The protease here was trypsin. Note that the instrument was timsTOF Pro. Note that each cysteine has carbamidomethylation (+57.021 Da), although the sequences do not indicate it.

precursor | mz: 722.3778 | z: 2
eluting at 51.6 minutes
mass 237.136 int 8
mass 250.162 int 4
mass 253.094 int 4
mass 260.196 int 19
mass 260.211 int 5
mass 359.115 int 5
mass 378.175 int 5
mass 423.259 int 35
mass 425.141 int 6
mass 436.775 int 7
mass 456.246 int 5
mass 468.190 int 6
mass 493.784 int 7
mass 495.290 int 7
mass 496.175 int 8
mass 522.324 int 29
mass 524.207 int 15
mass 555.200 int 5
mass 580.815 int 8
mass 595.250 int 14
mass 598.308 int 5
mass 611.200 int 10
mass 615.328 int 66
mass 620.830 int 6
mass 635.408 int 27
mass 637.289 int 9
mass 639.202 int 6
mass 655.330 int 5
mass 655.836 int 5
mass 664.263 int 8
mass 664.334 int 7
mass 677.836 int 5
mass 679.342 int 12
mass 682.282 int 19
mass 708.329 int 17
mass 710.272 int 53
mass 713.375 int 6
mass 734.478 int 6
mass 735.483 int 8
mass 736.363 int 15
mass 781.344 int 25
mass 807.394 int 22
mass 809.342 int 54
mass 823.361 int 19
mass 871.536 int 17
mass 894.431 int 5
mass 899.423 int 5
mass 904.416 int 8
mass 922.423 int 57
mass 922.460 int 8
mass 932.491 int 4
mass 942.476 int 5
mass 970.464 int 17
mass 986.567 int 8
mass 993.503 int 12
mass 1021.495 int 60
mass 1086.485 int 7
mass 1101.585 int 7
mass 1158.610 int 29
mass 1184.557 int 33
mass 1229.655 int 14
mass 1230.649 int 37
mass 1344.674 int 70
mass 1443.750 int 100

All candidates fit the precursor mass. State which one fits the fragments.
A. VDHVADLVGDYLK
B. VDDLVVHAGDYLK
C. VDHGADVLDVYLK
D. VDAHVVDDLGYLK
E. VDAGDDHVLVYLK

E fits best.

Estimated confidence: almost certain, 99%
Fragment matches: 260.196 is y2, 423.259 is y3, 522.324 is y4, 635.408 is y5, 734.478 is y6, 871.536 is y7, 986.567 is y8, 493.784 is y8²⁺, 1101.585 is y9, 1158.610 is y10, 1229.655 is y11, 615.328 is y11²⁺, 1344.674 is y12, 710.272 is b7, 809.342 is b8, 922.423 is b9, 1021.495 is b10, 1184.557 is b11, 664.334 is y12-NH3²⁺, 555.200 is b6-H2O, 904.416 is b9-H2O, 781.344 is a8, 894.431 is a9, 993.503 is a10, 713.375 is prec-H2O²⁺, 1443.750 is prec, 237.136 is HV internal, 253.094 is DH internal, 425.141 is GDDH internal